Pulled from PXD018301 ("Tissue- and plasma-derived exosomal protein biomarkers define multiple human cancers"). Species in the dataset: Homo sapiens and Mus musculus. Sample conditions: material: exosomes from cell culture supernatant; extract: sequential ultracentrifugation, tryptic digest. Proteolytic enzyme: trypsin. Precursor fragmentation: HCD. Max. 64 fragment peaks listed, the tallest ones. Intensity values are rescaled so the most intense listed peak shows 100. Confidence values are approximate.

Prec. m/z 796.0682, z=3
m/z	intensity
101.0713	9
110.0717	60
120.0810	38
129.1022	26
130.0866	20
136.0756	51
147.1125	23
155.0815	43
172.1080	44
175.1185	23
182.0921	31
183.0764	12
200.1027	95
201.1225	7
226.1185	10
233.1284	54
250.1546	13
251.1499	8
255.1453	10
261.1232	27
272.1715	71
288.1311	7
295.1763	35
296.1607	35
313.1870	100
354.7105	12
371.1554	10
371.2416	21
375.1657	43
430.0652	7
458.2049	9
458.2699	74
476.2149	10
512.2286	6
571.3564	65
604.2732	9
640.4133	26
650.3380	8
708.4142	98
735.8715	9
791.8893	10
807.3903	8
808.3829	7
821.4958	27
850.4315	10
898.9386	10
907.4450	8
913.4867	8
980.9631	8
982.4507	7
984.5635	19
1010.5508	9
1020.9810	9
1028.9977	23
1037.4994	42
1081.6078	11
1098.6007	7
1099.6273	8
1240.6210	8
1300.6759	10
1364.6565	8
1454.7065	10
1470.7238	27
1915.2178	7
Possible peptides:
1. QALPYNTQGNSNNYLHLSVPR (99%)
PTMs: none; Matched intensity: 77%; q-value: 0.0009; Protein match: Complement C3 (C3, Q2UVX4); Residues: 440-460; Neutral mass: 2385.183 Da; Termini: one end was not made by the enzyme
Matched peaks: {"b3": 313.1870, "y6": 708.4142, "b2": 200.1027, "y4": 458.2699, "y2": 272.1715, "y5": 571.3564, "imm(H)": 110.0717, "internal PY-CO": 233.1284, "imm(Y)": 136.0756, "a2": 172.1080, "internal PYN": 375.1657, "y18++": 1037.4994, "b3-NH3": 296.1607, "b3-H2O": 295.1763, "b2-H2O": 182.0921, "internal PY": 261.1232, "y7": 821.4958, "y13": 1470.7238, "y1": 175.1185, "y18-NH3++": 1028.9977, "y3": 371.2416, "y8": 984.5635, "y6++": 354.7105, "b2-NH3": 183.0764, "internal PYNT": 476.2149, "y2-NH3": 255.1453, "y15++": 850.4315, "y16-NH3++": 898.9386, "y13++": 735.8715, "a1": 101.0713, "internal PYNTQ": 604.2732, "y11++": 650.3380, "y16++": 907.4450, "internal LH": 251.1499, "y9": 1098.6007, "internal LS": 201.1225}